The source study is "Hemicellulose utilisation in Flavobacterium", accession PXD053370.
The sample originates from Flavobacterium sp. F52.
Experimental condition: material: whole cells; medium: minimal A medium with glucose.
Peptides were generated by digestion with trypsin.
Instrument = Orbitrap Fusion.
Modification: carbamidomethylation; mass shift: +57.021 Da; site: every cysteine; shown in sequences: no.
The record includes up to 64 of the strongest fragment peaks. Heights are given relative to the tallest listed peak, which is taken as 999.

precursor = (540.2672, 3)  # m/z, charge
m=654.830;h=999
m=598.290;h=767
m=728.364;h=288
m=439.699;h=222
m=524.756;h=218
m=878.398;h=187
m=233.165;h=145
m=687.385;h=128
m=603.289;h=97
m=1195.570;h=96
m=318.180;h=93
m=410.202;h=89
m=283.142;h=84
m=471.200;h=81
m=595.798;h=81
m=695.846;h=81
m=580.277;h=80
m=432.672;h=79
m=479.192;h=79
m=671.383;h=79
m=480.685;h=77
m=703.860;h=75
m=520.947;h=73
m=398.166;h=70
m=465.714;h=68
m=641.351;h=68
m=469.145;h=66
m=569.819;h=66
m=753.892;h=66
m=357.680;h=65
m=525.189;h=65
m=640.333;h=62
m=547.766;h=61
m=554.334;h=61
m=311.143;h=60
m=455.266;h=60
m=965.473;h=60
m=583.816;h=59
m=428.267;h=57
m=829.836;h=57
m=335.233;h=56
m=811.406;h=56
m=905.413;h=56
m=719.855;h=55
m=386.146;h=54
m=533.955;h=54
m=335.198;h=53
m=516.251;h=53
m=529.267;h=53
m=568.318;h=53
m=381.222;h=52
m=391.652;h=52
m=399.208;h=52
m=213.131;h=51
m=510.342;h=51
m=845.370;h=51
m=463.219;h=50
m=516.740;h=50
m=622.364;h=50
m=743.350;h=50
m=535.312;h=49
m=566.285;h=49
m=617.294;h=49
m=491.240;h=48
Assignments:
654.830 → y(11)^2
598.290 → y(10)^2
728.364 → y(12)^2
439.699 → y(7)^2
524.756 → y(9)^2
878.398 → y(7)
1195.570 → y(10)
318.180 → internal IFG
283.142 → a(2)
311.143 → b(2)
719.855 → y(12)-NH3^2
Assignment: YFIFGLHENYTSK
Posterior probability: 0.99
Molecular formula: C78H107N17O21 | Theoretical neutral mass: 1617.7827 Da | Precursor error: -1.8 ppm